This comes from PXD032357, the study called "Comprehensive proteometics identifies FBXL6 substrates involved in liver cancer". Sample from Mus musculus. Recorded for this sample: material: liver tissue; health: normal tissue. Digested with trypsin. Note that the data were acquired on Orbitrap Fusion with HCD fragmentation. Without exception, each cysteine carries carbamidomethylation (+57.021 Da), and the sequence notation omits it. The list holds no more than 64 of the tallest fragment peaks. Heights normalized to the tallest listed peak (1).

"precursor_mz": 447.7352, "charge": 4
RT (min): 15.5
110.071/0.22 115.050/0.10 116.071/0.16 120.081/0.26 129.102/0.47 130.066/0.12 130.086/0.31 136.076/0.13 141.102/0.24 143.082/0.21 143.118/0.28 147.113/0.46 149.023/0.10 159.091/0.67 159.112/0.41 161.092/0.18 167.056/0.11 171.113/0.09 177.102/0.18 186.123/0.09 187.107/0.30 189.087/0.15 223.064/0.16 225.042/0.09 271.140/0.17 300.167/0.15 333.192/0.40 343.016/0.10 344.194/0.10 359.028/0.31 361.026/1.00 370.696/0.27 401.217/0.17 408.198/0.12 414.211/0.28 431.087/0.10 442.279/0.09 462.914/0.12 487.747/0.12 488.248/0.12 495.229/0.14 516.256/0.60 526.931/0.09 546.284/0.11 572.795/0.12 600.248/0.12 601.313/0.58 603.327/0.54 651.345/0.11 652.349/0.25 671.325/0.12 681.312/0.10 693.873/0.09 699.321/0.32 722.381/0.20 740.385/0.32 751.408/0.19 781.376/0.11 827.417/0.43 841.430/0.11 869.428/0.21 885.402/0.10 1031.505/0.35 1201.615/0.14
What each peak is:
147.113  y1
333.192  y2
603.327  y5
740.385  y6
370.696  y6++
827.417  y7
414.211  y7++
487.747  y8++
1031.505  y9
516.256  y9++
572.795  y10++
1201.615  y11
601.313  y11++
722.381  y12++
187.107  b2
129.102  y1-H2O
130.086  y1-NH3
159.112  a2
143.118  GI-CO internal
161.092  ST-CO internal
171.113  GI internal
189.087  ST internal
271.140  GNV internal
300.167  GK[GG] internal
401.217  TGK[GG] internal
408.198  HGNV internal
488.248  STGK[GG] internal
110.071  imm(H)
120.081  imm(F)
159.091  imm(W)
Best match: VSTGK[GG]GIGFSHGNVWK
Reliability: secure, 99%
Mods: a diglycine remnant of ubiquitin on K5 | Monoisotopic mass: 1786.9115 Da | Protein: Cytochrome P450 2C40 (Cyp2c40, P56657) | Location: 106-121 | Species: Mus musculus | Observed mass: 1786.912 Da | Residues whose order the peaks leave open: V1-S2, T3-G4, G12-V14